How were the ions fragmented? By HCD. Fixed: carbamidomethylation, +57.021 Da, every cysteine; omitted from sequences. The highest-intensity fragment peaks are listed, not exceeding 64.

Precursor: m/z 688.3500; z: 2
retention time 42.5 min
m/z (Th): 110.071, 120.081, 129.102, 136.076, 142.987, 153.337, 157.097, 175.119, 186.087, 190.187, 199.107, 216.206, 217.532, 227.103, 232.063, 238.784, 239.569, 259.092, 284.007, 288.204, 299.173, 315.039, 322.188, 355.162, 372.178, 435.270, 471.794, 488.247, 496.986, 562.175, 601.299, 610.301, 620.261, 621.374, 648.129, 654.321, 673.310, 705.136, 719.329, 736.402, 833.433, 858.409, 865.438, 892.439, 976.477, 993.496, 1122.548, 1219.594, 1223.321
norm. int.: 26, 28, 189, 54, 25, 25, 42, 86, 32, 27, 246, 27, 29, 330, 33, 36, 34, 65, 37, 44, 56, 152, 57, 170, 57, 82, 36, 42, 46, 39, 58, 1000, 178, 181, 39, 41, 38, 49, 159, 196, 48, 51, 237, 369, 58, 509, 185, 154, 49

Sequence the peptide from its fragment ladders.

Given a precursor m/z of 688.3500 and a charge of 2+, the neutral mass equals 1374.685 Da.

Here is the y series, read from the C-terminus and starting from water plus a proton (19.018):
y1 175.119: +156.101 = R
y2 322.188: +147.069 = F
y3 435.270: +113.082 = L/I
y5 621.374: +186.104 = possibly S + V
y6 736.402: +115.028 = D
y7 865.438: +129.036 = E
y8 993.496: +128.058 = Q
y9 1122.548: +129.052 = E
y10 1219.594: +97.046 = P
Mass difference, last y ion to MH+: 156.10 = possibly R, or G + V

What the steps support is <156.10>PEQED<186.104>LFR; they leave the rest open. Each L may be isoleucine.

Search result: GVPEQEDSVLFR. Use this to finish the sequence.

The gap of 156.10 is GV, calculated 156.090.
The gap of 186.104 is SV, calculated 186.100.
Calculated mass 1374.678 Da; observed 1374.685 Da.

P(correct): 99%
Explained peaks: 610.301 (y10 2+), 993.496 (y8), 227.103 (int. PE), 199.107 (int. PE-CO), 865.438 (y7), 736.402 (y6), 129.102 (a2), 1122.548 (y9), 621.374 (y5), 355.162 (int. PEQ), 1219.594 (y10), 175.119 (y1), 435.270 (y3), 601.299 (y10-H2O 2+), 976.477 (y8-NH3), 322.188 (y2), 488.247 (y8-H2O 2+), 157.097 (b2), 120.081 (immonium F)